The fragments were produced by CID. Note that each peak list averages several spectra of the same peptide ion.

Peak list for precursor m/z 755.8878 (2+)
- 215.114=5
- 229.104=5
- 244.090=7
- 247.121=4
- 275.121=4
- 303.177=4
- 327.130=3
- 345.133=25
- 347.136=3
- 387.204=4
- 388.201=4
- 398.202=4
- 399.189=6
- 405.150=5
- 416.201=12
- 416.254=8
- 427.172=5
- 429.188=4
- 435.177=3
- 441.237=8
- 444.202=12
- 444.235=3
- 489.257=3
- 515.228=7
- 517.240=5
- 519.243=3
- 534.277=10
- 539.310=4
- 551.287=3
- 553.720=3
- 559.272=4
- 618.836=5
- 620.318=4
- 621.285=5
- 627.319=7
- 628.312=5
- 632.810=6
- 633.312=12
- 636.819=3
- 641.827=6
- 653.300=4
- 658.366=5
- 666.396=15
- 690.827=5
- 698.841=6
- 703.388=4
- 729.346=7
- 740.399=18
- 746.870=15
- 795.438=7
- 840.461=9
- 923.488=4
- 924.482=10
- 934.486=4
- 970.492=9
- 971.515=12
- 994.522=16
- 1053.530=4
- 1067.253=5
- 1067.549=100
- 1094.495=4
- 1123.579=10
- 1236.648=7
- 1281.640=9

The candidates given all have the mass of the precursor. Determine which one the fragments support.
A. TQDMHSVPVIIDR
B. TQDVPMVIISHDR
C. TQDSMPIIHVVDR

TQDVPMVIISHDR, candidate B.

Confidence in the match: 0.99
Fragment matches: 244.090 internal QD; 327.130 b_3-H2O; 345.133 b_3; 416.201 a_4; 427.172 b_4-NH3; 444.202 b_4; 534.277 y_9++; 627.319 y_5; 628.312 y_5 isotope; 632.810 y_11-NH3++; 740.399 y_6; 746.870 p-H2O++; 970.492 y_8; 1067.549 y_9; 1281.640 y_11